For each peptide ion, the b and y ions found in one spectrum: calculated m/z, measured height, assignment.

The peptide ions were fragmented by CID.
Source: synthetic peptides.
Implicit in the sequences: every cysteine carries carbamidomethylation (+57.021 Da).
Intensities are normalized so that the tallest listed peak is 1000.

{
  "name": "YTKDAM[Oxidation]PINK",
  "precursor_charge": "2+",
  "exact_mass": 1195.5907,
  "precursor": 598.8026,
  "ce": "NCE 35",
  "mass": [261.156, 265.118, 345.186, 393.213, 412.186, 466.747, 468.728, 471.293, 508.240, 517.271, 525.750, 579.277, 618.328, 689.365, 726.313, 804.392, 823.365, 932.487, 936.450, 1033.535, 1050.492],
  "RelativeIntensity": [150, 90, 20, 140, 10, 740, 20, 480, 570, 410, 60, 200, 160, 790, 180, 1000, 30, 240, 140, 20, 110],
  "ion": ["y(2)", "b(2)", "y(6)^2+", "b(3)", "b(7)^2+", "y(8)^2+", "b(8)^2+", "y(4)", "b(4)", "y(9)^2+", "b(9)^2+", "b(5)", "y(5)", "y(6)", "b(6)", "y(7)", "b(7)", "y(8)", "b(8)", "y(9)", "b(9)"]
}

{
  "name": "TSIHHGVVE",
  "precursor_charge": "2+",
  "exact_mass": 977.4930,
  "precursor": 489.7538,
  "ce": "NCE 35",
  "mass": [148.060, 189.087, 247.129, 366.693, 395.714, 416.227, 439.230, 540.278, 576.289, 633.310, 677.337, 732.379, 790.421, 831.447],
  "RelativeIntensity": [60, 20, 310, 230, 60, 1000, 70, 50, 40, 20, 70, 540, 50, 150],
  "ion": ["y(1)", "b(2)", "y(2)", "b(7)^2+", "y(7)^2+", "b(8)^2+", "b(4)", "y(5)", "b(5)", "b(6)", "y(6)", "b(7)", "y(7)", "b(8)"]
}

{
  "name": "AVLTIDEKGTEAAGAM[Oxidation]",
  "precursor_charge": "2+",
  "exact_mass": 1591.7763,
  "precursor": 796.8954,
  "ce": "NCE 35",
  "mass": [237.090, 284.197, 294.112, 365.149, 385.245, 426.200, 436.186, 498.329, 548.235, 565.229, 579.306, 604.777, 613.356, 614.825, 650.343, 655.301, 666.276, 678.854, 711.843, 714.372, 723.298, 742.398, 761.377, 851.393, 870.493, 927.515, 980.435, 1028.562, 1095.462, 1157.605, 1208.546, 1228.642, 1299.679, 1309.594, 1356.701, 1422.678, 1427.738],
  "RelativeIntensity": [30, 20, 320, 270, 80, 10, 330, 90, 10, 140, 20, 30, 120, 60, 50, 140, 70, 270, 350, 370, 330, 100, 50, 160, 210, 80, 180, 300, 640, 610, 180, 620, 1000, 130, 180, 10, 400],
  "ion": ["y(2)", "b(3)", "y(3)", "y(4)", "b(4)", "y(9)^2+", "y(5)", "b(5)", "y(11)^2+", "y(6)", "b(11)^2+", "y(12)^2+", "b(6)", "b(12)^2+", "b(13)^2+", "y(13)^2+", "y(7)", "b(14)^2+", "y(14)^2+", "b(15)^2+", "y(8)", "b(7)", "y(15)^2+", "y(9)", "b(8)", "b(9)", "y(10)", "b(10)", "y(11)", "b(11)", "y(12)", "b(12)", "b(13)", "y(13)", "b(14)", "y(14)", "b(15)"]
}

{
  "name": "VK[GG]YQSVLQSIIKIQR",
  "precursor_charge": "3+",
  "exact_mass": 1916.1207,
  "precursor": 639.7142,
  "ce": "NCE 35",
  "mass": [253.142, 272.682, 303.178, 329.224, 342.214, 385.766, 416.262, 429.282, 493.311, 505.277, 530.793, 544.357, 549.853, 574.309, 599.388, 630.851, 633.336, 657.441, 706.933, 720.367, 770.525, 788.464, 807.983, 819.436, 857.557, 872.012, 909.533, 932.520, 985.615, 1098.699, 1147.611],
  "RelativeIntensity": [60, 20, 20, 20, 90, 20, 90, 40, 20, 60, 20, 120, 100, 40, 50, 150, 20, 150, 120, 20, 70, 1000, 20, 60, 80, 10, 70, 30, 40, 20, 10],
  "ion": ["b(3)^2+", "y(4)^2+", "y(2)", "y(5)^2+", "b(2)", "y(6)^2+", "y(3)", "y(7)^2+", "y(8)^2+", "b(3)", "b(8)^2+", "y(4)", "y(9)^2+", "b(9)^2+", "y(10)^2+", "b(10)^2+", "b(4)", "y(5)", "y(12)^2+", "b(5)", "y(6)", "y(13)^2+", "b(13)^2+", "b(6)", "y(7)", "b(14)^2+", "y(14)^2+", "b(7)", "y(8)", "y(9)", "b(9)"]
}

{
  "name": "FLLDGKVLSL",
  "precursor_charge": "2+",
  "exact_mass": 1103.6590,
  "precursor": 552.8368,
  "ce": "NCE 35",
  "mass": [219.134, 261.160, 332.218, 374.244, 422.761, 431.286, 443.773, 479.303, 487.289, 489.271, 616.403, 674.387, 731.430, 773.456, 844.514, 886.540, 973.572],
  "RelativeIntensity": [140, 490, 30, 120, 60, 20, 20, 10, 100, 140, 180, 30, 400, 60, 1000, 290, 100],
  "ion": ["y(2)", "b(2)", "y(3)", "b(3)", "y(8)^2+", "y(4)", "b(8)^2+", "y(9)^2+", "b(9)^2+", "b(4)", "y(6)", "b(6)", "y(7)", "b(7)", "y(8)", "b(8)", "b(9)"]
}

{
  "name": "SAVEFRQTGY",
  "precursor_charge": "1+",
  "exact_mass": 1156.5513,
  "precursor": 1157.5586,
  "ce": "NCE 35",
  "mass": [387.187, 534.256, 624.310, 690.357, 771.378, 818.416, 900.421, 919.463, 976.485, 999.489, 1070.526],
  "RelativeIntensity": [30, 20, 40, 220, 1000, 40, 30, 30, 90, 20, 20],
  "ion": ["b(4)", "b(5)", "y(5)", "b(6)", "y(6)", "b(7)", "y(7)", "b(8)", "b(9)", "y(8)", "y(9)"]
}